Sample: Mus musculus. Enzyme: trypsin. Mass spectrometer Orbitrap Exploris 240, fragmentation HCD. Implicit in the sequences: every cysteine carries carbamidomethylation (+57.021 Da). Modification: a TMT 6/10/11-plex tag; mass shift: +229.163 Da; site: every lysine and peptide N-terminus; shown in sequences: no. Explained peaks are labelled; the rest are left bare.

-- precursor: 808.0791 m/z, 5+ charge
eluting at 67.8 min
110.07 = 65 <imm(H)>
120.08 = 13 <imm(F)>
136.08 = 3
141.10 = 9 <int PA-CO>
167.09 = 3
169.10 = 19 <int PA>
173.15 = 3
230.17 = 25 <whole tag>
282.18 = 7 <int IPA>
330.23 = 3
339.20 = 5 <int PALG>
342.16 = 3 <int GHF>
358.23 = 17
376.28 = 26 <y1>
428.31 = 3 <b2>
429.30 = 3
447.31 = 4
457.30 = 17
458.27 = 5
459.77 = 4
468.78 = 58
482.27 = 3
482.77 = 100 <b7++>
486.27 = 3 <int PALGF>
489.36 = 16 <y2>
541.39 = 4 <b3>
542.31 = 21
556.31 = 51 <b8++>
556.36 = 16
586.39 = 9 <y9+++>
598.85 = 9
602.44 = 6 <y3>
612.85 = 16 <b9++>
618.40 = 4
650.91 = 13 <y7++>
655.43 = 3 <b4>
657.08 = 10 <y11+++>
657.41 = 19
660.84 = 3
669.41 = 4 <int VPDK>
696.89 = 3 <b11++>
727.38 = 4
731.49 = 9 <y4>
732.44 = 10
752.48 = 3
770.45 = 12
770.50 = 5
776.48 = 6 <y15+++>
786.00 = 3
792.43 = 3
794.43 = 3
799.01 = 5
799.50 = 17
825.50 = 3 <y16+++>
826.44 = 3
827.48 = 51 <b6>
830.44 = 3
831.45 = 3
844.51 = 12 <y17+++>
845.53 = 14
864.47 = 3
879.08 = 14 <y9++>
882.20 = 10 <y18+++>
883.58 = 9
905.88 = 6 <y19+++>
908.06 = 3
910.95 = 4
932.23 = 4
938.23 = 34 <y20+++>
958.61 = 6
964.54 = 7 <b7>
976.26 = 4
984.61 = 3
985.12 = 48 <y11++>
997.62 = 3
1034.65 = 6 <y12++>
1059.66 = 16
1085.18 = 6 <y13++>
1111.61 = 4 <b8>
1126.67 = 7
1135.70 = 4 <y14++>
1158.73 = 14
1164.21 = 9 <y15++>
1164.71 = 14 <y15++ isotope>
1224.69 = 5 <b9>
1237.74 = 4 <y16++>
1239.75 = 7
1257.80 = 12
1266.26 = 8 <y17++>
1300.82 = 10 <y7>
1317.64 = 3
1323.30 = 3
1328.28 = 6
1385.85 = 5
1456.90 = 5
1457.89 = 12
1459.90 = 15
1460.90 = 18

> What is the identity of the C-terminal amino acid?
Lysine [K].

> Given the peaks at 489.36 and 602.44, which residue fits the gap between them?
That is a gap of 113.08, so it matches leucine or isoleucine (L/I) (residue mass 113.08).

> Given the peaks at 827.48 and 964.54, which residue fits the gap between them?
The gap amounts to 137.06; the matching residue is histidine (H) at residue mass 137.06.

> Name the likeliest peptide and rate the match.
{"VVLNDGHFIPALGFGTTVPDKVPKDELIK": "99%"}
Likely also present: QVVTLLNELK, 2+, precursor 808.01. Ions: 457.30 b2, 556.36 b3, 618.40 y3, 657.41 b4, 732.44 y4, 845.53 y5, 883.58 b6, 958.61 y6, 997.62 b7, 1059.66 y7, 1126.67 b8, 1158.73 y8, 1239.75 b9, 1257.80 y9